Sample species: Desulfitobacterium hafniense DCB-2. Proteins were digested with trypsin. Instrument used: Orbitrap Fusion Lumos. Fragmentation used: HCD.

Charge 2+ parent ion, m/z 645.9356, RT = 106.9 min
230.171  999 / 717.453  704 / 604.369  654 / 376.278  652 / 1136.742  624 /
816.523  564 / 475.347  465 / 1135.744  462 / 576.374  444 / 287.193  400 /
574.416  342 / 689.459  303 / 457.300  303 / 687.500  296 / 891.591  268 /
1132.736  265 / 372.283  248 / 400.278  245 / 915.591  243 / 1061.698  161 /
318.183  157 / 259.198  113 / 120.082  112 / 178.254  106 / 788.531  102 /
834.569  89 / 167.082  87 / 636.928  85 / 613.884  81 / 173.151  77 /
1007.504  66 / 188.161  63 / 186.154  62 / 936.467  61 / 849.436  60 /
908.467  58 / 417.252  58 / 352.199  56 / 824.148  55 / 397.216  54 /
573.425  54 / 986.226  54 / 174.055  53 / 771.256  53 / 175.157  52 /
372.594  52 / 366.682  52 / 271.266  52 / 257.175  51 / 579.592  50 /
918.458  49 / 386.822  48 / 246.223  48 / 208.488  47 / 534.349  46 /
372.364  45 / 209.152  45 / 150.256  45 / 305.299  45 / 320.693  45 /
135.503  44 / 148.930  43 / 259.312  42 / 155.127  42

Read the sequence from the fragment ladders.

For the precursor at m/z 645.9356 in charge state 2+, the neutral mass is 1289.857 Da.

Here is the y series, read from the C-terminus and starting from water plus a proton (19.018):
y1 376.278: +357.260 = K(+229.16)
y2 475.347: +99.069 = V
y3 574.416: +99.069 = V
y4 687.500: +113.084 = L/I
y5 834.569: +147.069 = F
y6 891.591: +57.022 = G
Whole peptide (MH+) minus the last y ion: 399.27 = possibly A + V, or G + L/I, after taking off the terminal +229.16 (order not shown)

The b series is read from the N-terminus and starts from a proton (1.007):
b1 287.193: +286.186 = G with the terminal +229.16
b2 400.278: +113.085 = L/I
b3 457.300: +57.022 = G
b4 604.369: +147.069 = F
b5 717.453: +113.084 = L/I
b6 816.523: +99.070 = V
b7 915.591: +99.068 = V
Subtracting water and the last b ion from MH+: 357.26 = K(+229.16)

matched_peptide = (tmt)-GLGFLVVK(tmt); calculated_mass = 1289.848 Da. These steps cannot tell L from I.

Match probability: 0.99
Explained peaks: 376.278 (y1); 475.347 (y2); 574.416 (y3); 687.500 (y4); 834.569 (y5); 891.591 (y6); 287.193 (b1); 400.278 (b2); 457.300 (b3); 604.369 (b4); 717.453 (b5); 816.523 (b6); 915.591 (b7); 259.198 (a1); 372.283 (a2); 576.374 (a4); 689.459 (a5); 788.531 (a6); 636.928 (prec-H2O++); 318.183 (internal-LGF); 417.252 (internal-GFLV); 120.082 (imm(F)); 230.171 (cleaved tag)